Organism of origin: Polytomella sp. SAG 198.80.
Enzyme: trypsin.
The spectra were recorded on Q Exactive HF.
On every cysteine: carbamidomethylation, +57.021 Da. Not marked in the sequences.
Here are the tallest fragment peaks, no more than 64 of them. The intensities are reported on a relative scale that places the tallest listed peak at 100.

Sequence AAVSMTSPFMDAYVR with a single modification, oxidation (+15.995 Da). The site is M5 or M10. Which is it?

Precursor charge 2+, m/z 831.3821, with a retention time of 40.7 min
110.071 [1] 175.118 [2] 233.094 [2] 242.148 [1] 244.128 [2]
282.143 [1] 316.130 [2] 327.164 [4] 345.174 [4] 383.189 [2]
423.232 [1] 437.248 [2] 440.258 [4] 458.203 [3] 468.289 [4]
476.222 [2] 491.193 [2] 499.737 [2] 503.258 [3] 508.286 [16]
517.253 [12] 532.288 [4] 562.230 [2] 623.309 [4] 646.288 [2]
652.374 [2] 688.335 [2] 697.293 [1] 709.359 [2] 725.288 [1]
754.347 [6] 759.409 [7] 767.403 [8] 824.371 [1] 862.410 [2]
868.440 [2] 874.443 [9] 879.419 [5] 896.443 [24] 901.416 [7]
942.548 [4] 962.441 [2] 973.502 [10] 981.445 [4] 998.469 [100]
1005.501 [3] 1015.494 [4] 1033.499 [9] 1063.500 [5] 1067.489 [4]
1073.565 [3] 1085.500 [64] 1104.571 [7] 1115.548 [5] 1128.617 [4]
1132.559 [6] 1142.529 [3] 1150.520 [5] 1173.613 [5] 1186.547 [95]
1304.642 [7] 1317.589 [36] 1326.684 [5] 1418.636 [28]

Localization to M5 is in line with y8 at 998.469, y9 at 1085.500 and y10 at 1186.547; localization to M10 is not. The modification is assigned to M5: AAVSM[+15.9949]TSPFMDAYVR.

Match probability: 99%
Annotation: y1 = 175.118; b3 = 242.148; y3 = 437.248; b5-18 = 458.203; PFMD internal = 491.193; y8^2 = 499.737; y4 = 508.286; PFMDA internal = 562.230; y5 = 623.309; b7-18 = 646.288; PFMDAY internal = 725.288; y6 = 754.347; y7 = 901.416; y8-17 = 981.445; y8 = 998.469; y9-18 = 1067.489; y9 = 1085.500; y10 = 1186.547